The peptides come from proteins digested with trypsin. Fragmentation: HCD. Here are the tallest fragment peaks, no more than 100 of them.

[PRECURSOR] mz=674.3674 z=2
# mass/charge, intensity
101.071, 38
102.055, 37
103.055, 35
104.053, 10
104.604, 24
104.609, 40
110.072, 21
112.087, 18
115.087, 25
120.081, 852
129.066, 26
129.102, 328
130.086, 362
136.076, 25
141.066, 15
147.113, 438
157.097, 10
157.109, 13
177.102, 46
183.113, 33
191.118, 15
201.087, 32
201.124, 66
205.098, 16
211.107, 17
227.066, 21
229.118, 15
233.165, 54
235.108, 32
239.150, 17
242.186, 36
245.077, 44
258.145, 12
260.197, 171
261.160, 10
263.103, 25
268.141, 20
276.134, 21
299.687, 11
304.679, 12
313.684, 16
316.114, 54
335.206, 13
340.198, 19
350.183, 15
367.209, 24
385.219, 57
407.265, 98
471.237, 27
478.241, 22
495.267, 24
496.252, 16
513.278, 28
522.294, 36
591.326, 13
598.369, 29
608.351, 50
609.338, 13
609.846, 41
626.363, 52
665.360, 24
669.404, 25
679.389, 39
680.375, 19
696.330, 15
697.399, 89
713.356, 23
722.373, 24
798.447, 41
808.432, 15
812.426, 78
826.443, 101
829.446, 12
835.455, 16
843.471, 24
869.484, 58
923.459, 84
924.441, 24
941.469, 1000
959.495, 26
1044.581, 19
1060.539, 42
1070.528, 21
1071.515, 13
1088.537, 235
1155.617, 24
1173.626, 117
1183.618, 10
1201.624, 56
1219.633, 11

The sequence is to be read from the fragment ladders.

Neutral mass 1346.720 Da (precursor m/z 674.3674, 2+).

y series, read from the C-terminus, starting from water plus a proton (19.018):
y1 147.113: +128.095 = K
y2 260.197: +113.084 = L/I
y3 407.265: +147.068 = F
y4 522.294: +115.029 = D
y6 722.373: +200.079 = a gap consistent with A + E
y7 835.455: +113.082 = L/I
Step from the final y ion to the whole peptide (MH+): 512.27 = an open gap

Take a proton (1.007) as the start and read the b series from the N-terminus:
b2 229.118: +228.111 = a gap consistent with D + L/I, or E + V, or M + P
b3 385.219: +156.101 = R
b4 513.278: +128.059 = Q
b5 626.363: +113.085 = L/I
b6 697.399: +71.036 = A
b7 826.443: +129.044 = E
b8 941.469: +115.026 = D
b9 1088.537: +147.068 = F
b10 1201.624: +113.087 = L/I
From the end of the b ladder to the whole peptide (MH+, less water): 128.09 = K

What the steps support is [228.111]RQLAEDFLK; they leave the rest open. Each L may be isoleucine.

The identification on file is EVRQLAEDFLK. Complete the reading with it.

- EV: calculated 228.111, observed 228.111
Peptide mass: 1346.719 Da (calculated).

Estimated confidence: firm
Fragment assignments: imm Q (101.07) | a1 (102.06) | imm R-NH3 (112.09) | imm F (120.08) | y1-H2O (129.10) | y1-NH3 (130.09) | y1 (147.11) | internal AE (201.09) | a2 (201.12) | b2-H2O (211.11) | internal ED-H2O (227.07) | b2 (229.12) | internal FL-CO (233.17) | internal DF-CO (235.11) | y2-H2O (242.19) | internal ED (245.08) | y2 (260.20) | internal FL (261.16) | internal DF (263.10) | b5-H2O 2+ (304.68) | b5 2+ (313.68) | internal AED (316.11) | b6-H2O 2+ (340.20) | b3-H2O (367.21) | b3 (385.22) | y3 (407.27) | b8 2+ (471.24) | b4-H2O (495.27) | b4-NH3 (496.25) | b4 (513.28) | y4 (522.29) | a5 (598.37) | b5-H2O (608.35) | b5-NH3 (609.34) | y10 2+ (609.85) | b5 (626.36) | precursor-H2O 2+ (665.36) | a6 (669.40) | b6-H2O (679.39) | b6-NH3 (680.38) | b6 (697.40) | y6 (722.37) | a7 (798.45) | b7-H2O (808.43) | b7 (826.44) | y7 (835.46) | b8-H2O (923.46) | b8-NH3 (924.44) | b8 (941.47) | a9 (1060.54) | b9-H2O (1070.53) | b9-NH3 (1071.52) | b9 (1088.54) | a10 (1173.63) | b10-H2O (1183.62) | b10 (1201.62)